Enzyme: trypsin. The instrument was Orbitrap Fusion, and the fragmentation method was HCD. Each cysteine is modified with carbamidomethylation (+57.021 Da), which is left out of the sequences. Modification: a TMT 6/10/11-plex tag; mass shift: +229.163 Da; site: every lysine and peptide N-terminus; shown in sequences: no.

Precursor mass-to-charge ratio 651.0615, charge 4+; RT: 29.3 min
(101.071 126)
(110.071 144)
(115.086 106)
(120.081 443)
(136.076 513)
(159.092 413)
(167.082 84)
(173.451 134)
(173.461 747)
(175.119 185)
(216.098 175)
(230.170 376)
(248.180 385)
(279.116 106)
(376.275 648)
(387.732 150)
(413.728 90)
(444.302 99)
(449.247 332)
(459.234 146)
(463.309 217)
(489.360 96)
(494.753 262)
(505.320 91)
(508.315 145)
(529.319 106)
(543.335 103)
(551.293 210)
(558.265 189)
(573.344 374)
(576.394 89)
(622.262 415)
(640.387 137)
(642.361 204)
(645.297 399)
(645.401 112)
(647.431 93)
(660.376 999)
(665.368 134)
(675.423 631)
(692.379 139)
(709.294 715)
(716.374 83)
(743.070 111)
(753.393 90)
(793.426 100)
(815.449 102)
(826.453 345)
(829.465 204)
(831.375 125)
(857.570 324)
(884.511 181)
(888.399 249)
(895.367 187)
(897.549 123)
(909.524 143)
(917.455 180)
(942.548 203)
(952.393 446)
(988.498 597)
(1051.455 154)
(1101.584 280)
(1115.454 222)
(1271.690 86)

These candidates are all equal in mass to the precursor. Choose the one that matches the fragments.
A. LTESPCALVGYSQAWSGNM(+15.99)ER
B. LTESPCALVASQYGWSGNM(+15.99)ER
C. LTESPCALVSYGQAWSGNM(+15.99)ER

Choice B (LTESPCALVASQYGWSGNM(+15.99)ER).

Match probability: 0.99
Interpreted peaks:
  660.38 b4+
  709.29 y6+
  988.50 b7+
  136.08 Imm-Y
  952.39 y8+
  622.26 y5+
  159.09 Imm-W
  645.30 y6-CH4SO+
  230.17 tag ion
  573.34 b3+
  1101.58 b8+
  888.40 y8-CH4SO+
  1115.45 y9+
  642.36 b4-H2O+
  558.27 y5-CH4SO+
  895.37 y7+
  175.12 y1+
  917.46 b6+
  1051.46 y9-CH4SO+
  101.07 Imm-Q
  831.38 y7-CH4SO+
  444.30 b2+
  1271.69 b10+